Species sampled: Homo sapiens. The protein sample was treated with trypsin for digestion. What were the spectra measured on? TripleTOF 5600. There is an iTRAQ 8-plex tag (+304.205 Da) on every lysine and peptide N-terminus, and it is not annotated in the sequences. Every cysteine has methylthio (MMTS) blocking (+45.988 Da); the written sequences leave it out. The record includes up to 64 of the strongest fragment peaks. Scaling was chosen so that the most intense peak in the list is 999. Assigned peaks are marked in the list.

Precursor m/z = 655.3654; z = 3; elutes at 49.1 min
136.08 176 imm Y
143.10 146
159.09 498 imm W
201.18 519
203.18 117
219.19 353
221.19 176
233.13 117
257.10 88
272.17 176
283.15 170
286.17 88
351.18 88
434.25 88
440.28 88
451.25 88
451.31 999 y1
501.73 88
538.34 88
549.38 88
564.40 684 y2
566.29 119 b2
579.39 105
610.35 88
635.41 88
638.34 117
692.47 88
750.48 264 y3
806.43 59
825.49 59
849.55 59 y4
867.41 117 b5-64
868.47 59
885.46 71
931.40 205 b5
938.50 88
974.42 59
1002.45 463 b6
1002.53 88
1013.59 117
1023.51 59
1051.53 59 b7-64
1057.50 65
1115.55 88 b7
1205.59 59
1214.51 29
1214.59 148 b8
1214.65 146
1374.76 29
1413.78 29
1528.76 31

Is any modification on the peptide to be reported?
Yes. On the peptide: oxidation on M1.

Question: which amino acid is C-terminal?
Lysine (K).

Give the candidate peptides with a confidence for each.
M(+15.99)NYSDAIVWLK
Estimated confidence: 99%

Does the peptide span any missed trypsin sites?
Missed cleavages: none.

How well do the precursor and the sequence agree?
We calculate m/z 655.3639, so the error is +2.3 ppm.